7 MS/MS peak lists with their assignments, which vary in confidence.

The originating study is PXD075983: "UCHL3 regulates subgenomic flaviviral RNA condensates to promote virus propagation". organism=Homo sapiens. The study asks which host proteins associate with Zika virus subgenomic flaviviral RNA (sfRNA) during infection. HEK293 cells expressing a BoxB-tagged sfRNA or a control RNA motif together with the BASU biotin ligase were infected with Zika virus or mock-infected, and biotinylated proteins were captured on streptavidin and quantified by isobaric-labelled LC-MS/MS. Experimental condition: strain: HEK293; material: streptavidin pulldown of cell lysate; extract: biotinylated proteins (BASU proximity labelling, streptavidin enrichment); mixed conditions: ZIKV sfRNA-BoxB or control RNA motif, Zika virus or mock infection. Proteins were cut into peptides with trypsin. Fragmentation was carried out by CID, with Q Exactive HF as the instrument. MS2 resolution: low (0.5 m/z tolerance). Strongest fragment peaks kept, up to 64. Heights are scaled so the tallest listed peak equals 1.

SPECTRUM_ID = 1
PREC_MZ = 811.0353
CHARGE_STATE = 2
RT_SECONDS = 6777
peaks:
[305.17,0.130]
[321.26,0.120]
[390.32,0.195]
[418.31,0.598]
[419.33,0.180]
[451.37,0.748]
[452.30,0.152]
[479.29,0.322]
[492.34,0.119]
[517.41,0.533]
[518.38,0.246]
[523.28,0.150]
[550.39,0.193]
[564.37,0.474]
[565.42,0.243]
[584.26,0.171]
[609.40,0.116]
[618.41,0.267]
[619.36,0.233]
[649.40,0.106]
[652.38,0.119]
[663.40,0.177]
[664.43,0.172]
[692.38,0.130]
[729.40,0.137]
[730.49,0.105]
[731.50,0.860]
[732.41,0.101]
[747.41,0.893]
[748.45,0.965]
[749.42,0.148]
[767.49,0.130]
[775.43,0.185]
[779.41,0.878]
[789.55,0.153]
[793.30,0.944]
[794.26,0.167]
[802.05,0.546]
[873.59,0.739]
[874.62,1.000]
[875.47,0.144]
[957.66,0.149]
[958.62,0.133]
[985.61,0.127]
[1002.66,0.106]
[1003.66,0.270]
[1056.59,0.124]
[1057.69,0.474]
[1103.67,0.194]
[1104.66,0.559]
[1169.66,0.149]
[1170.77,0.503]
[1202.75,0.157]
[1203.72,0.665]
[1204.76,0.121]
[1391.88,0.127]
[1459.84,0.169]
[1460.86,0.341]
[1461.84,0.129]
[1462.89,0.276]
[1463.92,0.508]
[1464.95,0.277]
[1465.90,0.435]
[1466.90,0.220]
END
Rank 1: none found
Observed mass: 1620.056 Da

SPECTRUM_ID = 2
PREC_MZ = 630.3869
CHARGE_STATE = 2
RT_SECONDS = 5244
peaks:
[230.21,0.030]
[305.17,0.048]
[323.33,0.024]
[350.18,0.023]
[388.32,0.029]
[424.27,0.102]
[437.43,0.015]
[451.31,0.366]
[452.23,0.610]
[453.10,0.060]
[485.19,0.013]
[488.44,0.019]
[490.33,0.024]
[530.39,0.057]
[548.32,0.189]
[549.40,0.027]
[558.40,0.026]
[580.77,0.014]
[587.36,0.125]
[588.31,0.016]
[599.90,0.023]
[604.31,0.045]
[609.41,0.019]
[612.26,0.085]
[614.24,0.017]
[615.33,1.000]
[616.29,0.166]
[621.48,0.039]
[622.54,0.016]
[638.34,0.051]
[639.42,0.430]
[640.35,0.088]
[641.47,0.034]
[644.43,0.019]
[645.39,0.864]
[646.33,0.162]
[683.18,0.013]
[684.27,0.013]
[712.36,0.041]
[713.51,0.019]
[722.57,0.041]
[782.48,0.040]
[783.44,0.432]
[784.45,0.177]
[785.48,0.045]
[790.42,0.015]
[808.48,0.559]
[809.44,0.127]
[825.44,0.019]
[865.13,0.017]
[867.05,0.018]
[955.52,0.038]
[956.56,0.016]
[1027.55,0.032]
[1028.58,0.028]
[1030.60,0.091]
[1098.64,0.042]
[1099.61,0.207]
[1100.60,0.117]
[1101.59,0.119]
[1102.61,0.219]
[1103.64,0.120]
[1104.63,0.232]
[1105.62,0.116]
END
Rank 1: unknown
Observed mass: 1258.759 Da

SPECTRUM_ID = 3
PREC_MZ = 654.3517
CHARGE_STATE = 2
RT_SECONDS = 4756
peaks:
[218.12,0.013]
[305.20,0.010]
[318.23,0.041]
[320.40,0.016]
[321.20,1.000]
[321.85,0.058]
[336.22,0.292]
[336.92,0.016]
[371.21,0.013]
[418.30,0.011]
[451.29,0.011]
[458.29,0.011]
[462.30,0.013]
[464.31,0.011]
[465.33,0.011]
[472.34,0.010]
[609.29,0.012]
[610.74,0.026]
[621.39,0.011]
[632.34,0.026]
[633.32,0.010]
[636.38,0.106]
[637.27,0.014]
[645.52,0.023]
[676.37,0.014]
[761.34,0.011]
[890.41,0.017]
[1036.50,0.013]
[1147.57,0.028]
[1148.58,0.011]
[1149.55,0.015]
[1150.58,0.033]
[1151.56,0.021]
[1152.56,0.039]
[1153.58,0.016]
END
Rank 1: (+304.21)-LEESLC(+57.02)PR
Posterior probability: 75%
Runners-up: none of these, 25%
Observed mass: 1306.689 Da
Fragment ions: y5 (632.34); y5+i (633.32); parent-H2O^2 (645.52)

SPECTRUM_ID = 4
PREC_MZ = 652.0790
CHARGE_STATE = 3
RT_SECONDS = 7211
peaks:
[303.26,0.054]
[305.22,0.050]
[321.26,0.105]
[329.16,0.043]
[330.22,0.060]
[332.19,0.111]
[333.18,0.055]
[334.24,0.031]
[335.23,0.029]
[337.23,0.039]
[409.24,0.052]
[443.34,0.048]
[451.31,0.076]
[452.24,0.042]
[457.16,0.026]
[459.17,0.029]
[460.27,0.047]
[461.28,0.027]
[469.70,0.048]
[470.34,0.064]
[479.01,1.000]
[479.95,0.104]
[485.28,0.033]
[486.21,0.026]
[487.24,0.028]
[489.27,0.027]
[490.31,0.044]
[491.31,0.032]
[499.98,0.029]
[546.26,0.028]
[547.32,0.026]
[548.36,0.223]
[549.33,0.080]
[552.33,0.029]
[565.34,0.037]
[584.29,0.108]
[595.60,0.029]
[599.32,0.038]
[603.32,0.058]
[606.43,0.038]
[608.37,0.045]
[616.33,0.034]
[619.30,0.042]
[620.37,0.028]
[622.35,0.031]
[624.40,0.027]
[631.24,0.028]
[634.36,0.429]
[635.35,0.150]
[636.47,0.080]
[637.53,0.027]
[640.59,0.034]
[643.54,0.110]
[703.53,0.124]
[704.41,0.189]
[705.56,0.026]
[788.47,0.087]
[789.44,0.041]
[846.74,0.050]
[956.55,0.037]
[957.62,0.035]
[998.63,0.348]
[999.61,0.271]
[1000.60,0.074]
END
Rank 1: (+304.21)-IQLEPLPPLTPK(+304.21)
Posterior probability: 45%
Runners-up: none of these, 55%
Observed mass: 1953.215 Da
Fragment ions: y1 (451.31); y6^2 (479.01); b2 (546.26); y2 (548.36); y2+i (549.33); y8^2 (584.29); b10^2 (704.41); b4 (788.47); b4+i (789.44); y6 (956.55); b6 (998.63); b6+i (999.61)

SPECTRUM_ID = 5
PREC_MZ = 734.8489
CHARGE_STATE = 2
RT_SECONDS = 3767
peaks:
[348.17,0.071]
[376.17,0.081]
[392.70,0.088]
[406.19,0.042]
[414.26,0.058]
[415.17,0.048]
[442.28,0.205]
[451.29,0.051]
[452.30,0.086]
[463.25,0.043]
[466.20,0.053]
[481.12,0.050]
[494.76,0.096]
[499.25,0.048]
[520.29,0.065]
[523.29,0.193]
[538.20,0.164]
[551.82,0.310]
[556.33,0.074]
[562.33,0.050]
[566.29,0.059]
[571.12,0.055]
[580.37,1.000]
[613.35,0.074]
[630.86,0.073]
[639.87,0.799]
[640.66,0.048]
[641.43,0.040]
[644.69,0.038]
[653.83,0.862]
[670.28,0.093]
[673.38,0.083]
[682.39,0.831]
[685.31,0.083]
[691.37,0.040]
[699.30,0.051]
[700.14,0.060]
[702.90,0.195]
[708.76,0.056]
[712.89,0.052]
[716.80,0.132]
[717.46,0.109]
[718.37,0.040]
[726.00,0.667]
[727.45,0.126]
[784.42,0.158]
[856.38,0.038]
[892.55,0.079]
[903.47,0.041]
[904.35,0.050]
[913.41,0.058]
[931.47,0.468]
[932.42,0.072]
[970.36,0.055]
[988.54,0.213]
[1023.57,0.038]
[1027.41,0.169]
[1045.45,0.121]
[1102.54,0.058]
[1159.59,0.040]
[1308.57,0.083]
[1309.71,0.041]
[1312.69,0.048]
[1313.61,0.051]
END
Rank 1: unassigned
Observed mass: 1467.683 Da

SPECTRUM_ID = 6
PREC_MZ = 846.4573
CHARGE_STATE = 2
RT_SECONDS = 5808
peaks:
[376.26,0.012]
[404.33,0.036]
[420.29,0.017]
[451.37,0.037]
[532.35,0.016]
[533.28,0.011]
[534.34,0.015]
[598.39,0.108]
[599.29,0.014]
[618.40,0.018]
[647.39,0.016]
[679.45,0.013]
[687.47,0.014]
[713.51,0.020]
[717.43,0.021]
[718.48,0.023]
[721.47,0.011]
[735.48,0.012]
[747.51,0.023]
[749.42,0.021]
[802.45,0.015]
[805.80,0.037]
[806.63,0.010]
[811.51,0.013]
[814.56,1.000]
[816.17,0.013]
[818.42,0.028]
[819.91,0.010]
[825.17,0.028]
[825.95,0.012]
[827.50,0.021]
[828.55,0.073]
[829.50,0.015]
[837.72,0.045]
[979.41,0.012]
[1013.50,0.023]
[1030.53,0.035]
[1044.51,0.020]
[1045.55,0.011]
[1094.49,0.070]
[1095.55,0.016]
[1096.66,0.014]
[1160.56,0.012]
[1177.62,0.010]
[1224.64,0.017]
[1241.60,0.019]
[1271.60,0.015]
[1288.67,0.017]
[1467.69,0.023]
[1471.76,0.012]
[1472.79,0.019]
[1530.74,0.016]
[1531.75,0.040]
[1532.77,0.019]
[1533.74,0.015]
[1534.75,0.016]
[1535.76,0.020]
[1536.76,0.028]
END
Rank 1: unknown
Observed mass: 1690.900 Da

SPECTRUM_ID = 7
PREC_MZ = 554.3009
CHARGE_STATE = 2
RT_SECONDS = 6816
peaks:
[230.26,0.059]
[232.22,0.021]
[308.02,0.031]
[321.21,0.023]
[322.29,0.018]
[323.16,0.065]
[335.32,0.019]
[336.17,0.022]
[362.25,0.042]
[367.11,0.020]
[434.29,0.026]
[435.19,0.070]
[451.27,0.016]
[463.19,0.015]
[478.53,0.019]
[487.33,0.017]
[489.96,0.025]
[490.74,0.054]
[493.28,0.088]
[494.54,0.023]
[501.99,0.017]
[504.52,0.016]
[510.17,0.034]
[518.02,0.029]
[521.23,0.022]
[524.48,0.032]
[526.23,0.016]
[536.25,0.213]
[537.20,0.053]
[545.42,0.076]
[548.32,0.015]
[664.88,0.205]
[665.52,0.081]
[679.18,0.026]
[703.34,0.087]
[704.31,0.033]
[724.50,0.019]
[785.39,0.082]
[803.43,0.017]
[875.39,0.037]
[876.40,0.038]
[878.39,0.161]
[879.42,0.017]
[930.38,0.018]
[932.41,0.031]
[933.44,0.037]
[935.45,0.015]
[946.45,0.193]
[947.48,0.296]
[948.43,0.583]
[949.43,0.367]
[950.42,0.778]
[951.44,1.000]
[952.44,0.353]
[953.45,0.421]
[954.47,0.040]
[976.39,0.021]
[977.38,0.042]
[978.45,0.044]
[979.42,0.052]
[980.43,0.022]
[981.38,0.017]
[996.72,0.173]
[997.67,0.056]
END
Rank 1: unknown
Observed mass: 1106.587 Da